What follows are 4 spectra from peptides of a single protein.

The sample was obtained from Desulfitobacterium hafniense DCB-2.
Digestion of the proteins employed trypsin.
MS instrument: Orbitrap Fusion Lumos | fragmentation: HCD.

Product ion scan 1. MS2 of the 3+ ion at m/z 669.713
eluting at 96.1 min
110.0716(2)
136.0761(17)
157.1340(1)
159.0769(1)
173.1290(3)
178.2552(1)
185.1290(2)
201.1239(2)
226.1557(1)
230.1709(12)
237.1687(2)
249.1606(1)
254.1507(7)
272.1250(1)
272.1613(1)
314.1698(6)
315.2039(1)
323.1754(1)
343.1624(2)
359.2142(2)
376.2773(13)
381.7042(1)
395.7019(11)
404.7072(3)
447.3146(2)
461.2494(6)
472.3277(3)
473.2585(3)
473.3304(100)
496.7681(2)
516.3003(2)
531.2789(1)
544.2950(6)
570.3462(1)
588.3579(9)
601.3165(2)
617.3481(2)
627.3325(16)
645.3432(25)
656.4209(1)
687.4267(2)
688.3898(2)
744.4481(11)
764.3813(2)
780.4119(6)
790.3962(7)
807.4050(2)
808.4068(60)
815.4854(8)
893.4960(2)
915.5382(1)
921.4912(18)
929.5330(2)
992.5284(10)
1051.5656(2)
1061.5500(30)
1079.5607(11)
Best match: (+229.16)-ENATYLASIAGVDPK(+229.16)
Confidence in the match: 0.99
Close rivals: none close
Explained peaks:
- 136.08: imm Y
- 157.13: internal-LA-28
- 159.08: internal-AS
- 173.13: internal-SI-28
- 185.13: internal-LA
- 201.12: internal-SI
- 230.17: tag ion
- 237.17: y2^2
- 254.15: internal-LAS-18
- 272.13: internal-GVD
- 272.16: internal-LAS
- 343.16: internal-AGVD
- 359.21: b1
- 376.28: y1
- 473.26: b2
- 473.33: y2
- 516.30: a3
- 544.30: b3
- 570.35: y3-18
- 588.36: y3
- 617.35: a4
- 627.33: b4-18
- 645.34: b4
- 687.43: y4
- 744.45: y5
- 780.41: a5
- 790.40: b5-18
- 808.41: b5
- 815.49: y6
- 893.50: a6
- 921.49: b6
- 992.53: b7
- 1051.57: a8
- 1061.55: b8-18
- 1079.56: b8

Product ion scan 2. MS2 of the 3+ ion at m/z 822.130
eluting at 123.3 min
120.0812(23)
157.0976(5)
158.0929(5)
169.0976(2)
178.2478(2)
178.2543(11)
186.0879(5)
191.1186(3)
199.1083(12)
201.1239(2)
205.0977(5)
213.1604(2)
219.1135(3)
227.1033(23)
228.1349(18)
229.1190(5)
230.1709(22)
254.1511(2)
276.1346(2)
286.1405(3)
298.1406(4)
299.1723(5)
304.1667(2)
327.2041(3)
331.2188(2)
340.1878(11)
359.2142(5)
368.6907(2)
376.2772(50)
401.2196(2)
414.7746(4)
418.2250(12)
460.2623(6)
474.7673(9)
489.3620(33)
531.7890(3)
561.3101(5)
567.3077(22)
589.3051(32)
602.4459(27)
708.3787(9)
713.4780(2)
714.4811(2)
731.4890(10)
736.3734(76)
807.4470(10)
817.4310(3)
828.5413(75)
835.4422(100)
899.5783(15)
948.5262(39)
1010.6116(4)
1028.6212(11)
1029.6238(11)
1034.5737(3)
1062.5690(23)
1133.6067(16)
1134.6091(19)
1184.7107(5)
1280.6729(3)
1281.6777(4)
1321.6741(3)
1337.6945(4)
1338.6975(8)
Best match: (+229.16)-ETEFVLNAFGVEAPELLK(+229.16)
Confidence in the match: 0.99
Close rivals: none close
Explained peaks:
- 120.08: imm F
- 157.10: internal-GV
- 158.09: internal-NA-28
- 169.10: internal-AP
- 186.09: internal-NA
- 191.12: internal-AF-28
- 199.11: internal-PE-28
- 201.12: internal-VE-28
- 205.10: internal-FG
- 213.16: internal-VL
- 219.11: internal-AF
- 227.10: internal-PE
- 228.13: internal-LN
- 229.12: internal-VE
- 230.17: tag ion
- 276.13: internal-AFG
- 286.14: internal-GVE
- 298.14: internal-EAP
- 299.17: internal-LNA
- 304.17: internal-FGV
- 327.20: internal-VLN
- 331.22: a1
- 340.19: internal-PEL
- 359.21: b1
- 376.28: y1
- 414.77: y5^2
- 460.26: b2
- 489.36: y2
- 561.31: a3
- 589.31: b3
- 602.45: y3
- 708.38: a4
- 713.48: y4-18
- 731.49: y4
- 736.37: b4
- 807.45: a5
- 817.43: b5-18
- 828.54: y5
- 835.44: b5
- 899.58: y6
- 948.53: b6
- 1010.61: y7-18
- 1028.62: y7
- 1029.62: y7 M+1
- 1034.57: a7
- 1062.57: b7
- 1133.61: b8
- 1134.61: b8 M+1
- 1184.71: y9
- 1280.67: b9
- 1281.68: b9 M+1
- 1337.69: b10

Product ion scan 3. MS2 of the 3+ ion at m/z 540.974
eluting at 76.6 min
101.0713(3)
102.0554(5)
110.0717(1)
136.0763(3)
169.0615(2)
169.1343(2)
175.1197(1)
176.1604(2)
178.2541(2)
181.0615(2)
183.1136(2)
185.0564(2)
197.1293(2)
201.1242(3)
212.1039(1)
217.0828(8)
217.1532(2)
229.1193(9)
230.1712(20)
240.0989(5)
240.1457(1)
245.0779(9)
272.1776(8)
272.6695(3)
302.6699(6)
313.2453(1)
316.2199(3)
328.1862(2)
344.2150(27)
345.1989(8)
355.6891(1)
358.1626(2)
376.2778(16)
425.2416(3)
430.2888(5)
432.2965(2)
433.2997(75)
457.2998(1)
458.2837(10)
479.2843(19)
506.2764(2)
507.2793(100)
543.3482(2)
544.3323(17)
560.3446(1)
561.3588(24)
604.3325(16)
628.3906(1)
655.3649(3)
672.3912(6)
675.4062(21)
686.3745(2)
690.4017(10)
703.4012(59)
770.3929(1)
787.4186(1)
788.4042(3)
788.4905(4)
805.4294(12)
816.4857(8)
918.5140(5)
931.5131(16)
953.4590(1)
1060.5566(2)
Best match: (+229.16)-NYPVLDEQGK(+229.16)
Confidence in the match: 0.99
Close rivals: none close
Explained peaks:
- 101.07: imm Q
- 102.06: imm E
- 136.08: imm Y
- 169.13: internal-PV-28
- 197.13: internal-PV
- 201.12: internal-LD-28
- 217.08: internal-DE-28
- 217.15: y2^2
- 229.12: internal-LD
- 230.17: tag ion
- 245.08: internal-DE
- 272.67: y3-17^2
- 316.22: a1
- 328.19: internal-VLD
- 344.22: b1
- 358.16: internal-LDE
- 376.28: y1
- 425.24: internal-PVLD
- 433.30: y2
- 479.28: a2
- 507.28: b2
- 543.35: y3-18
- 544.33: y3-17
- 561.36: y3
- 604.33: b3
- 672.39: y4-18
- 675.41: a4
- 686.37: b4-17
- 690.40: y4
- 703.40: b4
- 787.42: y5-18
- 788.40: y5-17
- 788.49: a5
- 805.43: y5
- 816.49: b5
- 918.51: y6
- 931.51: b6
- 1060.56: b7

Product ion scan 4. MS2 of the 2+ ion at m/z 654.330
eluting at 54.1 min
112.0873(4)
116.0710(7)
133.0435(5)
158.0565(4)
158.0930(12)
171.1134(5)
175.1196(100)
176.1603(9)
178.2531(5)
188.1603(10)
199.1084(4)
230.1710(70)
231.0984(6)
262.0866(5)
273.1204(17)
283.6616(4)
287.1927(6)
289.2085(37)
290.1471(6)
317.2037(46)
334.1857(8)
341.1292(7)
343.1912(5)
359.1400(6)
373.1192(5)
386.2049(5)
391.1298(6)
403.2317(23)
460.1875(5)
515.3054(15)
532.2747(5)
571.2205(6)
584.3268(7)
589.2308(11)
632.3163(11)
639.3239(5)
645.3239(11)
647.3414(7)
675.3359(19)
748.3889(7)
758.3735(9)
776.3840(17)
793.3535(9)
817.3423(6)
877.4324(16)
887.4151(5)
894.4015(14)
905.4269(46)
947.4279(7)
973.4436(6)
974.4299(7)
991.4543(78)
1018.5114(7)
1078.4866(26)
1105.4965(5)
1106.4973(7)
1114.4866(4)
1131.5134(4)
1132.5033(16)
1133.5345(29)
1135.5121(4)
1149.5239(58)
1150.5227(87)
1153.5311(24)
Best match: (+229.16)-SPTC(+57.02)TEIDR
Confidence in the match: 0.99
Close rivals: none close
Explained peaks:
- 112.09: imm R-17
- 133.04: imm C(cam)
- 158.09: y1-17
- 171.11: internal-PT-28
- 175.12: y1
- 199.11: internal-PT
- 230.17: tag ion
- 231.10: internal-TE
- 262.09: internal-TC(+57.02)
- 273.12: y2-17
- 289.21: a1
- 290.15: y2
- 317.20: b1
- 341.13: internal-PTC(+57.02)-18
- 359.14: internal-PTC(+57.02)
- 373.12: internal-C(+57.02)TE-18
- 386.20: y3-17
- 391.13: internal-C(+57.02)TE
- 403.23: y3
- 460.19: internal-PTC(+57.02)T
- 515.31: b3
- 532.27: y4
- 589.23: internal-PTC(+57.02)TE
- 645.32: p-18^2
- 647.34: a4
- 675.34: b4
- 748.39: a5
- 758.37: b5-18
- 776.38: b5
- 793.35: y6
- 877.43: a6
- 887.42: b6-18
- 894.40: y7
- 905.43: b6
- 973.44: y8-18
- 974.43: y8-17
- 991.45: y8
- 1018.51: b7
- 1133.53: b8

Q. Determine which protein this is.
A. inorganic diphosphatase (Dhaf_1515, B8FP42).

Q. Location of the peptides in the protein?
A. ETEFVLNAFGVEAPELLK (47-64), NYPVLDEQGK (279-288), SPTCTEIDR (390-398), ENATYLASIAGVDPK (399-413).

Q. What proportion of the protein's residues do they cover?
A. Coverage by residue: 52 of 544 (10%).